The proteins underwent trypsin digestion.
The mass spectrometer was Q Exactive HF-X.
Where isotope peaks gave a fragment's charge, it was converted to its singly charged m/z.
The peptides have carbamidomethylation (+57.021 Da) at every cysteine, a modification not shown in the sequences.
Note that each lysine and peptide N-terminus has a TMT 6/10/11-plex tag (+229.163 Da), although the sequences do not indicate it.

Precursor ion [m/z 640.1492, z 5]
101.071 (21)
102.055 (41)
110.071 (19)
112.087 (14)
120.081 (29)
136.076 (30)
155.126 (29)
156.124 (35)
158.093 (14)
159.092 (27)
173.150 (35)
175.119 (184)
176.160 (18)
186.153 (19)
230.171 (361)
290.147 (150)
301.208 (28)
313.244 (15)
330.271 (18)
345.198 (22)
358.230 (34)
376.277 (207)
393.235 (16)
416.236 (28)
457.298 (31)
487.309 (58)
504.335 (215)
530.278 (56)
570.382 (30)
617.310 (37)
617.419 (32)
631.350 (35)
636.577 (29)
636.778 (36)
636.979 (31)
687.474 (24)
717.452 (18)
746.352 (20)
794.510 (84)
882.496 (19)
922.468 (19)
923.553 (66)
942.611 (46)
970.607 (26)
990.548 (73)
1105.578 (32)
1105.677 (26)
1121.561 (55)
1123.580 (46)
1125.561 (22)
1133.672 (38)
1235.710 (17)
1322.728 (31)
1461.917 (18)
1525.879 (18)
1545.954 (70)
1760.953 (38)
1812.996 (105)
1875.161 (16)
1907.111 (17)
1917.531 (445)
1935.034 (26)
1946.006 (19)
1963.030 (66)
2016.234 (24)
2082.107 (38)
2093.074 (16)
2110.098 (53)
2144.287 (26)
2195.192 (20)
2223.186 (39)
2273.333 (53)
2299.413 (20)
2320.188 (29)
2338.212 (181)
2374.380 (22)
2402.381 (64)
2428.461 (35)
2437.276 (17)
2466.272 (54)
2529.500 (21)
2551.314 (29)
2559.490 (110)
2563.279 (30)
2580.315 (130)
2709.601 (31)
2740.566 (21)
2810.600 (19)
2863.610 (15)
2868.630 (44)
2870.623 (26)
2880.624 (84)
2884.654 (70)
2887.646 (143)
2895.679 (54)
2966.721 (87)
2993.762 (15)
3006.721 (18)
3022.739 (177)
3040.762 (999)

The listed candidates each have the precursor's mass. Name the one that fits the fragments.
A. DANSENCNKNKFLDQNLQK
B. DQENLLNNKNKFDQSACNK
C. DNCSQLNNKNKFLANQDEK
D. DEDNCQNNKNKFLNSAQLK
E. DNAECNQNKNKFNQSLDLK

(A)
Ion types: b and y; matched: 14 for A, 2 for B, 2 for C, 4 for D and 3 for E.

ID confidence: 0.99
Peak labels: {"cleaved tag": 230.17, "y2": 504.34, "y1": 376.28, "b14": 2338.21, "b16": 2580.32, "b11": 1963.03, "y2-NH3": 487.31, "b3": 530.28, "b15": 2466.27, "b12": 2110.10, "Imm-E": 102.06, "b13": 2223.19, "a12": 2082.11, "b4": 617.31, "y3": 617.42, "b16-NH3": 2563.28, "b14-H2O": 2320.19, "Imm-F": 120.08, "b2": 416.24, "a11": 1935.03, "b1": 345.20, "Imm-Q": 101.07, "b5": 746.35, "a13": 2195.19, "b11-NH3": 1946.01, "b12-NH3": 2093.07}